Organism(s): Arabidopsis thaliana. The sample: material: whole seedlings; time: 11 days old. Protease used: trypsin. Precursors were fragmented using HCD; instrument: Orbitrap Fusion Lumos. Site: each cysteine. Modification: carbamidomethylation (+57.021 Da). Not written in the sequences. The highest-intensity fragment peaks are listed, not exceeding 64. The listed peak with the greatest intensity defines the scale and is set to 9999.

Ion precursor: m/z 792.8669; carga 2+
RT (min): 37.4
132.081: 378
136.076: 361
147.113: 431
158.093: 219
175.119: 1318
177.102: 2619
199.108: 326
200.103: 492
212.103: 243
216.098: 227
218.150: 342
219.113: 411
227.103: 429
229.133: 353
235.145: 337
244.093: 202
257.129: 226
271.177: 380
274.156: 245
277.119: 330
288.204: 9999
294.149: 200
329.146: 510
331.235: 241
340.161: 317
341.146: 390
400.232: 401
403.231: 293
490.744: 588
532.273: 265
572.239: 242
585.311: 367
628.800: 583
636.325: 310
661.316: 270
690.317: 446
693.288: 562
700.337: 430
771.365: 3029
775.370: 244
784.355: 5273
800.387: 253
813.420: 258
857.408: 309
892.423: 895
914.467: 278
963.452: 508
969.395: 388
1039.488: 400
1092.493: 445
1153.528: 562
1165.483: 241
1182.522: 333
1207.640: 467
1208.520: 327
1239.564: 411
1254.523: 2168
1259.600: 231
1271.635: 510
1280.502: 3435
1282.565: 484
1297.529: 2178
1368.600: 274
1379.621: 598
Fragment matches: 136.076: Imm-Y; 158.093: y1-17; 175.119: y1; 200.103: b2; 271.177: y2-17; 277.119: internal EF; 288.204: y2; 329.146: b3; 403.231: y3; 490.744: y7^2; 532.273: y4; 628.800: y9^2; 661.316: y5; 784.355: precursor-17^2; 800.387: y6-17; 963.452: y7-17; 1092.493: y8-17; 1165.483: b9-17; 1239.564: y9-17; 1280.502: b10-17; 1297.529: b10; 1368.600: y10-17
Proposed peptides:
* (carb)-GVEFEYREEDLR (90%)
Modified residues: carbamylation on the N-terminus | Formula: C68H101N19O25 | Explained intensity: 56% | Bond coverage: 8 of 11 | Protein match: Glutathione S-transferase U19 (GSTU19, Q9ZRW8) | Species: Arabidopsis thaliana | Order not fixed by the main ion series: G1-V2, F4-E5, Y6-R7